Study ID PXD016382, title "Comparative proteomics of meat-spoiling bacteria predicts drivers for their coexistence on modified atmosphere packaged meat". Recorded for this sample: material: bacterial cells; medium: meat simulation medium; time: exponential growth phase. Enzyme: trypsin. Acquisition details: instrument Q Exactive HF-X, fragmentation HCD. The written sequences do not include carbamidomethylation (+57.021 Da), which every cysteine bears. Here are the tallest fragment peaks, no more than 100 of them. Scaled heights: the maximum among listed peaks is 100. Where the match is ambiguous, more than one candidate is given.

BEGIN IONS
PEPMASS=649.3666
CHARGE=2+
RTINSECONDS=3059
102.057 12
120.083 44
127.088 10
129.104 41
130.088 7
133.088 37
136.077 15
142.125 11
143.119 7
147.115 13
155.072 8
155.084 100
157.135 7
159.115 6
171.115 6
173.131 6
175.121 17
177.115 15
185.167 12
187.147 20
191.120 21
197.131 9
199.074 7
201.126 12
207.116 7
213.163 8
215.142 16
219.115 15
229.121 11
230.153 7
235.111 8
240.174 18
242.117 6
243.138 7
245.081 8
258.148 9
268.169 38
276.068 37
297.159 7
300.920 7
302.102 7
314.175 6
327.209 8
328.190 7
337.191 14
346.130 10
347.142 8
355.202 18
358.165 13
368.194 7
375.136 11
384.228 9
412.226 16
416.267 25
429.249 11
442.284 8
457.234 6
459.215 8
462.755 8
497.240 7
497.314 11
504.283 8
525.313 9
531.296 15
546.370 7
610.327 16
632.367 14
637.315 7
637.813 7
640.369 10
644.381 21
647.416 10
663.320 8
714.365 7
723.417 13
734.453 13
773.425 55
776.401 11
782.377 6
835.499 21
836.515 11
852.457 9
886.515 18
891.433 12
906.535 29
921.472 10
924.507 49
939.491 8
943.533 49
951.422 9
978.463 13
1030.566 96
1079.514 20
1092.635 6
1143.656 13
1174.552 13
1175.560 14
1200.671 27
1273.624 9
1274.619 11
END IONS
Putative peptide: PGISGIELDAVAR
Confidence in the match: 99%
Mods: none
Matched intensity: 40%
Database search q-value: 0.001
Precursor neutral mass: 1296.719 Da
Residues whose order the peaks leave open: A10-A12
Annotated peaks: {"imm. E": 102.057, "a_2": 127.088, "b_2": 155.084, "y_1": 175.121, "a_3": 240.174, "int GIS": 258.148, "b_3": 268.169, "a_4": 327.209, "b_4-H2O": 337.191, "b_4": 355.202, "int ELD": 358.165, "a_5": 384.228, "b_5": 412.226, "y_4": 416.267, "a_6": 497.314, "b_6": 525.313, "y_5": 531.296, "y_6": 644.381, "y_7": 773.425, "y_8": 886.515, "y_9": 943.533, "y_10": 1030.566, "y_11": 1143.656, "y_12": 1200.671}